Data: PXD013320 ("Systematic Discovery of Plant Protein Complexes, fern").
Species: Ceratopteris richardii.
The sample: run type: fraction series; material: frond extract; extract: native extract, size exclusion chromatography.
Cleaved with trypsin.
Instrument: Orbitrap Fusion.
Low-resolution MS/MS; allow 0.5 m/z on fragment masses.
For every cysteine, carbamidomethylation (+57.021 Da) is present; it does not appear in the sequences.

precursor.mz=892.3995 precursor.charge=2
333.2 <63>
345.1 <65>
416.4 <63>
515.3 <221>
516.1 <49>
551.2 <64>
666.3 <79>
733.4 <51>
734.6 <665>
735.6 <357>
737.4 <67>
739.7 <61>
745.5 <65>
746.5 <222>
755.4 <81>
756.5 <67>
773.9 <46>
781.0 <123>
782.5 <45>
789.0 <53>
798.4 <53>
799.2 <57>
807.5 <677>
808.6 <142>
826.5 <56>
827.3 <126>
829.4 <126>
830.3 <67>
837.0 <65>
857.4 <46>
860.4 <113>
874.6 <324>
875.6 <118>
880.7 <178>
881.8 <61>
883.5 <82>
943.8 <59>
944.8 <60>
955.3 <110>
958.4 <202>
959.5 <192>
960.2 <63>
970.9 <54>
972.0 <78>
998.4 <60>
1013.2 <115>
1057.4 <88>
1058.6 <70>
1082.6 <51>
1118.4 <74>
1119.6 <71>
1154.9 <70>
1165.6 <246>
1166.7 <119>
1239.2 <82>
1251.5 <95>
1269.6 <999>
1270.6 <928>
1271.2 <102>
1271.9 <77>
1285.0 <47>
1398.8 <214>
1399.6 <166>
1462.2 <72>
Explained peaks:
y5	551.2
y6 +D	666.3
y7 +Y	829.4
y8 +E	958.4
y9 +V	1057.4
y11 +PD	1269.6
y12 +E	1398.8
y14++ +SQ	807.5
b5	515.3
b8 +PDV	826.5
b9 +E	955.3
b10 +Y	1118.4
parent-H2O++	883.5
b5 M+1	516.1
y7 M+1	830.3
y9 M+1	1058.6
y11 M+1	1270.6
y12 M+1	1399.6
Likeliest peptide: AVSQEPDVEYDTESSK
Match probability: 0.99
Other contenders: none found
Chemical formula: C74H114N18O33
Calculated monoisotopic mass: 1782.7796 Da
Bond coverage: 8 of 15
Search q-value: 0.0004
Protein: Pentatricopeptide repeat-containing protein (KP509_12G037000, A0A8T2TKP1)
Organism: Ceratopteris richardii
Observed mass: 1782.784 Da